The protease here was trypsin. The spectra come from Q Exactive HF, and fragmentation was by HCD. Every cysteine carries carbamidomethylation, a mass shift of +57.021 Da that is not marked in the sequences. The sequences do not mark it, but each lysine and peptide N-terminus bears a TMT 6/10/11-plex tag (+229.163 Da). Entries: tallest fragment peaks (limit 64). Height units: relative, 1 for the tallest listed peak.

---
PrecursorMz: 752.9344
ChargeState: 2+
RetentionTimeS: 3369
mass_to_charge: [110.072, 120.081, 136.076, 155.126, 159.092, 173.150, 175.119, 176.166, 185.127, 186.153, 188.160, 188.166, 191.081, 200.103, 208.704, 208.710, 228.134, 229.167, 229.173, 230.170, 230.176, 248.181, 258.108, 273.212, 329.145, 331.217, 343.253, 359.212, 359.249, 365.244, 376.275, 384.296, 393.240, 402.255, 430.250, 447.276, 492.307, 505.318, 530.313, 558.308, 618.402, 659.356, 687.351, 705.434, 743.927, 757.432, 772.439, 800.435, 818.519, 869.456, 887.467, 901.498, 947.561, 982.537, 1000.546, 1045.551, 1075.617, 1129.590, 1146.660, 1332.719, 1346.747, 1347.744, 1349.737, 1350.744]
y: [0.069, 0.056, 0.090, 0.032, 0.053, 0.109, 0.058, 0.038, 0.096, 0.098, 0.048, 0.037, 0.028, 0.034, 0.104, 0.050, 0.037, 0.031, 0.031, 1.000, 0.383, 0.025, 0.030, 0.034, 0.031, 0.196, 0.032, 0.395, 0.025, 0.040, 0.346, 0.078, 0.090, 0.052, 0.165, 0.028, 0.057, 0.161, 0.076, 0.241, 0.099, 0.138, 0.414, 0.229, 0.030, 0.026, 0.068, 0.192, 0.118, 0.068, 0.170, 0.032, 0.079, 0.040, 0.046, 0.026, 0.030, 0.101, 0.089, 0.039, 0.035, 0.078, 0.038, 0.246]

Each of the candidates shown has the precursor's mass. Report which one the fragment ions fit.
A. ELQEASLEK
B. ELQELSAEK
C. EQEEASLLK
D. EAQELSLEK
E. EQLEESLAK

(D)
Ion matches (b and y): 10 for A, 6 for B, 4 for C, 16 for D and 4 for E.

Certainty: 0.99
What each peak is:
200.10 internal AQ
230.17 cleaved tag
258.11 internal QE
329.15 internal AQE
331.22 a1
359.21 b1
359.25 y1-NH3
376.28 y1
402.26 a2
430.25 b2
505.32 y2
530.31 a3
558.31 b3
618.40 y3
659.36 a4
687.35 b4
705.43 y4
743.93 prec-H2O++
772.44 a5
800.44 b5
818.52 y5
869.46 b6-H2O
887.47 b6
947.56 y6
982.54 b7-H2O
1000.55 b7
1075.62 y7
1129.59 b8
1146.66 y8